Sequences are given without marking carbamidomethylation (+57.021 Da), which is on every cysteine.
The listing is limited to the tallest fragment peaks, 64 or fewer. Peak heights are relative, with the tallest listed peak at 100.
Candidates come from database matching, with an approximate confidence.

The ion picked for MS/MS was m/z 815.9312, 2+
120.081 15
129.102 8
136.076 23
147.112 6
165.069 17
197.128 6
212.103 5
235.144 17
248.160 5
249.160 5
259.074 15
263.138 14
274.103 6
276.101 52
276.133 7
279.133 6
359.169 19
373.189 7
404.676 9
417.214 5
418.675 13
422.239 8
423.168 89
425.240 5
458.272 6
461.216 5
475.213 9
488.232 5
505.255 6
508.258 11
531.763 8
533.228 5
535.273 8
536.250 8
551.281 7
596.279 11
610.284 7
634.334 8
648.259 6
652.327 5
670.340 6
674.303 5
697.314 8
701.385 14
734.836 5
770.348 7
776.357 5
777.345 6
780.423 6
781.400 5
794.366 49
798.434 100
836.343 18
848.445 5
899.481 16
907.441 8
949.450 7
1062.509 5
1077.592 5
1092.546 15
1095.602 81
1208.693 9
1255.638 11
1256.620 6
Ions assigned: y1 +K 147.112; y2 +T 248.160; y4 +QE 505.255; y6 +PV 701.385; y7 +P 798.434; y8 +T 899.481; y10 +PV 1095.602; y11 +I 1208.693; b2 +M(ox)Q 276.101; b3 +F 423.168; b4 +I 536.250; y1-H2O 129.102; y4-NH3 488.232; y7-H2O 780.423; y7-NH3 781.400; y10-H2O 1077.592; b2-CH4SO 212.103; b2-NH3 259.074; b3-CH4SO 359.169; a4 508.258; internal PV 197.128; internal QF 276.133; internal PPVQ 422.239; internal PPVQE 551.281; internal PPVQET 652.327; Imm-F 120.081
Top candidate: M(ox)QFIPVTPPVQETK - very high, 99%
Calculated monoisotopic mass: 1629.8436 Da
Intensity explained: 58%
Bond coverage: 9 of 13
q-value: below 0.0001
Protein match: Protein 4.1 homolog,Cytoskeletal protein 4.1,Band 4.1-like protein 1,Band 4.1-like protein 2,Protein 4.1,Band 4.1-like protein 3 (MEDL_32026, A0A8S3SC82)
Position in protein: 1638-1651
Observed mass: 1629.848 Da
Residues the ladder does not order: M1-Q2, P5-V6, P9-V10, Q11-E12

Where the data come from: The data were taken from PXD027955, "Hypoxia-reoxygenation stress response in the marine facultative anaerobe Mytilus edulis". Sample: Mytilus edulis. Experimental condition: material: digestive gland mitochondria; extract: phosphoprotein enrichment; treatment: normoxic control. Cleavage enzyme: trypsin. Mass spectrometer used: Q Exactive.